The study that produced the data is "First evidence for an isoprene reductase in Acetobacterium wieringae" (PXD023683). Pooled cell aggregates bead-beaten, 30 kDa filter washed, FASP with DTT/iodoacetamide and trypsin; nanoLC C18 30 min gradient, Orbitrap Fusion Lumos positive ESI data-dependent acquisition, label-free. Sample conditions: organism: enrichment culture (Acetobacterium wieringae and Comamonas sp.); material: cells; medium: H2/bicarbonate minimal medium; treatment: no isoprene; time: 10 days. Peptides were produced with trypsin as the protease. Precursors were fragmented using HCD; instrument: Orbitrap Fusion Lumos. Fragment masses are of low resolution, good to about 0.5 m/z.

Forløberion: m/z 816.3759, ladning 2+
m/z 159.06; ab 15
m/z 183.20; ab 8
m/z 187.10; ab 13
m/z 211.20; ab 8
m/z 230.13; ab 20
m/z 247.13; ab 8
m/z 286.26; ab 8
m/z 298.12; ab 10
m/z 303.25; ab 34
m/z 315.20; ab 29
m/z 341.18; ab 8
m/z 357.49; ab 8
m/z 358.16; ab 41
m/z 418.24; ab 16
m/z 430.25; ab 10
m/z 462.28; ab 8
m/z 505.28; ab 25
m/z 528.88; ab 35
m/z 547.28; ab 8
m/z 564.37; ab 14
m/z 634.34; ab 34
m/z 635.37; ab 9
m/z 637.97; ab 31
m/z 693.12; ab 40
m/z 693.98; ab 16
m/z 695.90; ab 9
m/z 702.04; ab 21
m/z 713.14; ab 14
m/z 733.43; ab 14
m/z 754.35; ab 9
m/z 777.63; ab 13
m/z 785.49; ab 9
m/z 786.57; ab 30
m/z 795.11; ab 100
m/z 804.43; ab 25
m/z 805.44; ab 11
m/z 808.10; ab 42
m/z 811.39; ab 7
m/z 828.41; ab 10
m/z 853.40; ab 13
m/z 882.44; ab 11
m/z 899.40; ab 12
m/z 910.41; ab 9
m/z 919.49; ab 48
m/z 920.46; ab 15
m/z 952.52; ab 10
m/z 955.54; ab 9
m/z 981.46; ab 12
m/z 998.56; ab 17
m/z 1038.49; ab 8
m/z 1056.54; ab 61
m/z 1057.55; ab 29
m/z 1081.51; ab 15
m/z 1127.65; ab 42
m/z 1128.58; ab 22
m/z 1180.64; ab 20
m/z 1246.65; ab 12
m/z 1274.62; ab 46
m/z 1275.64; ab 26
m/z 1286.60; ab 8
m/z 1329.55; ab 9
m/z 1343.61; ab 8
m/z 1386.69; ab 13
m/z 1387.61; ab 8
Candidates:
* [+43.0058]-WQFAHDAVSEDGVK, leaning
Neutral mass: 1630.737 Da
Fragment ions:
- 159.06: immonium W
- 230.13: b1
- 286.26: y3-NH3
- 303.25: y3
- 341.18: b2-NH3
- 358.16: b2
- 418.24: y4
- 505.28: b3
- 528.88: y10²⁺
- 547.28: y5
- 564.37: y11²⁺
- 634.34: y6
- 635.37: y6 M+1
- 637.97: y12²⁺
- 702.04: y13²⁺
- 733.43: y7
- 804.43: y8
- 805.44: y8 M+1
- 811.39: b6-NH3
- 828.41: b6
- 882.44: b7-NH3
- 899.40: b7
- 919.49: y9
- 920.46: y9 M+1
- 981.46: b8-NH3
- 998.56: b8
- 1038.49: y10-H2O
- 1056.54: y10
- 1057.55: y10 M+1
- 1127.65: y11
- 1128.58: y11 M+1
- 1274.62: y12
- 1275.64: y12 M+1
- 1329.55: b11
- 1386.69: b12
- 1387.61: b12 M+1